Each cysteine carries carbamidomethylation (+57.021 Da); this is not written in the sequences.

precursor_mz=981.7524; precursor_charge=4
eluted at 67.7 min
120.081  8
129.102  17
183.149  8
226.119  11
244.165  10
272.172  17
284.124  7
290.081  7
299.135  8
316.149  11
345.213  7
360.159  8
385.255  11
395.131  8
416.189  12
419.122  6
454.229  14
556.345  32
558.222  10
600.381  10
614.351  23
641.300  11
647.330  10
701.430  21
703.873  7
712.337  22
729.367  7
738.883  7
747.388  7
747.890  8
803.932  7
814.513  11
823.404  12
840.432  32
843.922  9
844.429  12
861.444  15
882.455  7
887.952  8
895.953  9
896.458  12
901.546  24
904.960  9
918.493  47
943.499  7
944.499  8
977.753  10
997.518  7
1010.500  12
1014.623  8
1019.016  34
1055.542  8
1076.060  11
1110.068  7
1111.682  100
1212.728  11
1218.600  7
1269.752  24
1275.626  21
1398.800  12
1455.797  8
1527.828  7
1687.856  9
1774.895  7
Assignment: [Carbamyl]-SREPQAKPQLDLSIDSLDLSCEEGTPLSITSKLPR
Match probability: 0.99
PTMs: carbamylation on the N-terminus; Monoisotopic mass: 3922.9946 Da; Bond coverage: 25 of 34; Organism: Homo sapiens; Order not shown by the fragments: S1-E3, P4-Q5, P8-D11, L17-D18, S31-K32, P34-R35
Peaks accounted for: 272.172 y2, 385.255 y3, 600.381 y5, 701.430 y6, 814.513 y7, 901.546 y8, 1014.623 y9, 1111.682 y10, 556.345 y10^2, 1212.728 y11, 1269.752 y12, 1398.800 y13, 1527.828 y14, 1687.856 y15, 844.429 y15^2, 1774.895 y16, 887.952 y16^2, 944.499 y17^2, 416.189 b3, 641.300 b5, 712.337 b6, 840.432 b7, 647.330 b11^2, 703.873 b12^2, 747.388 b13^2, 803.932 b14^2, 861.444 b15^2, 904.960 b16^2, 1019.016 b18^2, 823.404 b7-NH3, 895.953 b16-H2O^2, 1010.500 b18-NH3^2, 1110.068 b20-H2O^2, 226.119 internal PQ, 290.081 internal CE, 316.149 internal DLS, 419.122 internal CEE, 454.229 internal PQLD, 747.890 b13^2 13C, 896.458 b16-H2O^2 13C

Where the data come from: The sample comes from Homo sapiens. Experimental condition: clinical group: histologically normal; time: adult; material: natural killer cells; extract: basic reversed-phase peptide fractionation; method: basic reversed-phase fractionation, LTQ Orbitrap Elite; fraction: 17. Proteolysis was carried out with trypsin. For these spectra the fragmentation method was HCD.